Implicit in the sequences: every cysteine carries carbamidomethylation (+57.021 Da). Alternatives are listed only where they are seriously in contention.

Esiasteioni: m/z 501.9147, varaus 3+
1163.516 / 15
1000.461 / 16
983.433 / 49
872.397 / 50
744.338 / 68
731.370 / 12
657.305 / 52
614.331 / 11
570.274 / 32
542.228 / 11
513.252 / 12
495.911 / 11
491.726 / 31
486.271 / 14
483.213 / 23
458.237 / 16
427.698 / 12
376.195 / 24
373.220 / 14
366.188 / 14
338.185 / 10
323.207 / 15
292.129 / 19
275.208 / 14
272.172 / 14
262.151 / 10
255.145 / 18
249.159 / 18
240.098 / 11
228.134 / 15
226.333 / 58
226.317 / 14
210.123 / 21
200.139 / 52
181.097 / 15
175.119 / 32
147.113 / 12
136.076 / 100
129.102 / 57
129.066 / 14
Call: QVLYQQSSGHNSR [confident, 99%]
Modified residues: none
Formula: C62H98N22O22
Explained intensity: 66%
Cleavages seen: 11 of 12
Species: Rattus norvegicus
Order not fixed by the main ion series: Q1-V2
Fragment annotation:
1163.516 / 15 = y10
1000.461 / 16 = y9
983.433 / 49 = y9-NH3
872.397 / 50 = y8
744.338 / 68 = y7
731.370 / 12 = none
657.305 / 52 = y6
614.331 / 11 = b5-H2O
570.274 / 32 = y5
542.228 / 11 = none
513.252 / 12 = y4
495.911 / 11 = prec-H2O(3+)
491.726 / 31 = y9-H2O(2+)
486.271 / 14 = b4-H2O
483.213 / 23 = none
458.237 / 16 = none
427.698 / 12 = y8-H2O(2+)
376.195 / 24 = y3
373.220 / 14 = none
366.188 / 14 = none
338.185 / 10 = none
323.207 / 15 = b3-H2O
292.129 / 19 = int(YQ)
275.208 / 14 = none
272.172 / 14 = none
262.151 / 10 = y2
255.145 / 18 = none
249.159 / 18 = none
240.098 / 11 = none
228.134 / 15 = b2
226.333 / 58 = none
226.317 / 14 = none
210.123 / 21 = b2-H2O
200.139 / 52 = a2
181.097 / 15 = none
175.119 / 32 = y1
147.113 / 12 = none
136.076 / 100 = Y immonium
129.102 / 57 = none
129.066 / 14 = none

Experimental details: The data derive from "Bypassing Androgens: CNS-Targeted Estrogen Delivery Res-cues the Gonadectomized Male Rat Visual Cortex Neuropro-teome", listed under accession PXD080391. The sample under study is from Rattus norvegicus. Visual cortex homogenized in 8 M urea, reduced, alkylated, trypsin digested, C18 cleanup; nanoLC on PepMap Neo C18 with Orbitrap Exploris 480, positive mode, DDA (90 min gradient) and DIA (60 min, variable 8 m/z windows). Protein digestion was performed with trypsin. The spectra were recorded on Orbitrap Exploris 480.